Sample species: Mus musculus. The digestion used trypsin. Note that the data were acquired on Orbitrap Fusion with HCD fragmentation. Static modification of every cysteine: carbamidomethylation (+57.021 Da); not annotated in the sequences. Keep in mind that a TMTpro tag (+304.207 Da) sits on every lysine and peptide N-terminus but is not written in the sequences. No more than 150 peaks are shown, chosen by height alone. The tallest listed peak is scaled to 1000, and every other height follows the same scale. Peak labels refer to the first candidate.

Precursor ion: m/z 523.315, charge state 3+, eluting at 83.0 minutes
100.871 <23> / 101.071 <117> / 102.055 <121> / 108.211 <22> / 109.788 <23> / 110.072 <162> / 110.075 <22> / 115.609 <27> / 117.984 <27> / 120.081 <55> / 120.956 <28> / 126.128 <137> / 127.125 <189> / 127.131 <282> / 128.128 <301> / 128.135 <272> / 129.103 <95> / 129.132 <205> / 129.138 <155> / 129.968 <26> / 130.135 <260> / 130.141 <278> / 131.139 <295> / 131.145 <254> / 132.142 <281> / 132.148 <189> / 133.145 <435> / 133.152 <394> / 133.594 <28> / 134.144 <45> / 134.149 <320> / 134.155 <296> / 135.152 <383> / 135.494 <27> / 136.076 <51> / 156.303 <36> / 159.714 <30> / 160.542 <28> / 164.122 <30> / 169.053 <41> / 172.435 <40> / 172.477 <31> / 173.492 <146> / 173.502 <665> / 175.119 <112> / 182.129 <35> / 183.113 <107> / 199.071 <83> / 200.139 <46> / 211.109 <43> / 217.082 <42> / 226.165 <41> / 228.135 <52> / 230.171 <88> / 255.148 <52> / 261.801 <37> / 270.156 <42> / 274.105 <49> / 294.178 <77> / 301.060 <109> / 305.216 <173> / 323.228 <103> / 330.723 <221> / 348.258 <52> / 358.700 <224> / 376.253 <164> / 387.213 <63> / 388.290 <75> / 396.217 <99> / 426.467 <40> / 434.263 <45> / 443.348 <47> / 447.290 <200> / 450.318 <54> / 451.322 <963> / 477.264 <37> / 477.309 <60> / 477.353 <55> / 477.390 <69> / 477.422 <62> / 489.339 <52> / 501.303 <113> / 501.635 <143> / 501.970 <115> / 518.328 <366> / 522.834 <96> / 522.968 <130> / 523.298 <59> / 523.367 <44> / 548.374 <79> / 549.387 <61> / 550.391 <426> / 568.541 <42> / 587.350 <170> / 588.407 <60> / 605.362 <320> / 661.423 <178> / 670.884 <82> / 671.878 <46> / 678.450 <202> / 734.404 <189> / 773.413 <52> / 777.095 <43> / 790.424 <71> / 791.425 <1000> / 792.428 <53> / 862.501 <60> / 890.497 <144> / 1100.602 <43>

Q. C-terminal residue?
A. It is lysine (K).

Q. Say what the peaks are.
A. y1 (451.32), y1²⁺ (226.17), y2 (550.39), y3 (678.45), b1 (376.25), b2 (447.29), b3 (518.33), b4 (605.36), b5 (734.40), b6 (791.43), b7 (890.50), y3-NH3 (661.42), b4-H2O (587.35), b6-H2O (773.41), b9-NH3 (1100.60), a1 (348.26), a7 (862.50), int SE-H2O (199.07), int VQ-CO (200.14), int SE (217.08), int VQ (228.14), int SEG (274.11), immonium Q (101.07), immonium E (102.06), cleaved tag (305.22), reporter ion (126.13), reporter ion (127.13), reporter ion (127.13), reporter ion (128.13), reporter ion (128.14), reporter ion (129.13), reporter ion (129.14), reporter ion (130.14), reporter ion (130.14), reporter ion (131.14), reporter ion (131.15), reporter ion (132.14), reporter ion (132.15), reporter ion (133.15), reporter ion (133.15), reporter ion (134.14), reporter ion (134.15), reporter ion (134.16), reporter ion (135.15), b6 isotope (792.43)

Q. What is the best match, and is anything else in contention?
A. AAASEGVQVK
Probability correct: 99%

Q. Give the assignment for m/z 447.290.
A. The ion b2 accounts for m/z 447.290: the first 2 residues (AA), charge 1+.

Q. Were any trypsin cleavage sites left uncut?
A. None present.